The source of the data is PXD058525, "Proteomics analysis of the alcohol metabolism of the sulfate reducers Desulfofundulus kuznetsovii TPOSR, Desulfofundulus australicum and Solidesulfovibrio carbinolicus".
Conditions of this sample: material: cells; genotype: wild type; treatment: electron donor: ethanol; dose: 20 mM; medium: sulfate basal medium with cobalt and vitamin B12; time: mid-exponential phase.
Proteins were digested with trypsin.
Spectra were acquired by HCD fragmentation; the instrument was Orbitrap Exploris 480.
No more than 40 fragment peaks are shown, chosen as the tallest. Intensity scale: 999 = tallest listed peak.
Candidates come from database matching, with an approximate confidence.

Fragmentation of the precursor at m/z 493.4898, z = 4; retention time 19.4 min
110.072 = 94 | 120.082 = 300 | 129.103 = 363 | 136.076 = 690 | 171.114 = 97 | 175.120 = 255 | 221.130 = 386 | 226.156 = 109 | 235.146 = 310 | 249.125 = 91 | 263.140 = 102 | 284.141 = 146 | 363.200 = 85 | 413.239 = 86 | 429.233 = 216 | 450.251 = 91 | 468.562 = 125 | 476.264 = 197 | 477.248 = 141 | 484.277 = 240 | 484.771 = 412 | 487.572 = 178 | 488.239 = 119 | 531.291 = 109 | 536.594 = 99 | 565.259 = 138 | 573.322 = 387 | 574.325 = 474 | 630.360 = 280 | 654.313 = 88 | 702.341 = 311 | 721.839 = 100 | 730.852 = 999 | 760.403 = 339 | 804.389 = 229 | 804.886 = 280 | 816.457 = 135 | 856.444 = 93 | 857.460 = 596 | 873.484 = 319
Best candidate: VYTFGPTFRAEHSDTSR, highly likely, 90%
Mods: none
Formula: C87H127N25O28
Matched intensity: 55%
Bonds covered: 7 of 16
Protein: Asparagine--tRNA ligase (asnS, A0A4P6HN73)
Residues: 222-238
Order taken from the database: V1-Y2, P6-H12, S13-D14, T15-S16
Explained peaks: 110.072 (Imm-H), 120.082 (Imm-F), 136.076 (Imm-Y), 175.120 (y1), 221.130 (int TF-CO), 235.146 (a2), 249.125 (int TF), 263.140 (b2), 363.200 (y3), 468.562 (y12+++), 476.264 (int TFRA), 487.572 (y13+++), 536.594 (y14+++), 565.259 (y5), 573.322 (int PTFRA), 702.341 (y12++), 721.839 (y13-H2O++), 730.852 (y13++), 804.389 (y14++), 804.886 (b14++)
Probable second peptide in the scan: IGSVVNLER, charge 2, m/z 493.79; its peaks: 171.114 (b2), 531.291 (y4), 630.360 (y5), 816.457 (y7), 873.484 (y8)